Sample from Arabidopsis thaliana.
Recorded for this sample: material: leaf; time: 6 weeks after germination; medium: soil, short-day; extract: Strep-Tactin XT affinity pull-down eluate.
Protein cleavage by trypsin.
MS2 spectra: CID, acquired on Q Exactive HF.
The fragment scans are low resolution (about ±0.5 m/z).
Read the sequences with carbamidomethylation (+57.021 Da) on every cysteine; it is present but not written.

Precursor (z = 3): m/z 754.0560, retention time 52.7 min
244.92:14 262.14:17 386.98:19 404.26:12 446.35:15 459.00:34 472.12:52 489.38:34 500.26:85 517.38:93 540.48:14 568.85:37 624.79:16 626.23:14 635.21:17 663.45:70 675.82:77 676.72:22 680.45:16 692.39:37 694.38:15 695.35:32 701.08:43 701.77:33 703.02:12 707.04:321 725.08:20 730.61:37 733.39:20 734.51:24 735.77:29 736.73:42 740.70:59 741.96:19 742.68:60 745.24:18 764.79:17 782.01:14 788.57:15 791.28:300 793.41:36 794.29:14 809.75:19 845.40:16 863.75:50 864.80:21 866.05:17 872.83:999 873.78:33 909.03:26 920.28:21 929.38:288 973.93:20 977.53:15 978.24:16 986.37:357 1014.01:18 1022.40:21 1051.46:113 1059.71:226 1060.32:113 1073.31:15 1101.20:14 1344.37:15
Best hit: AAFNLYTETLGYKINDVEAK, 99%
Explained intensity: 75%
Backbone bonds with an ion: 13 of 19
Precursor neutral mass: 2259.146 Da
Order not fixed by the main ion series: T9-L10, G11-Y12, N15-E18, A19-K20
Annotated peaks: y8++ (459.00), a5+ (489.38), b5-NH3+ (500.26), b5+ (517.38), y10++ (568.85), b6-NH3+ (663.45), y12++ (675.82), y18+++ (707.04), y19+++ (730.61), b13++ (736.73), y13++ (740.70), y14++ (791.28), b14++ (793.41), y15++ (872.83), y16++ (929.38), y17++ (986.37), b18++ (1022.40), y18-NH3++ (1051.46), y18++ (1059.71)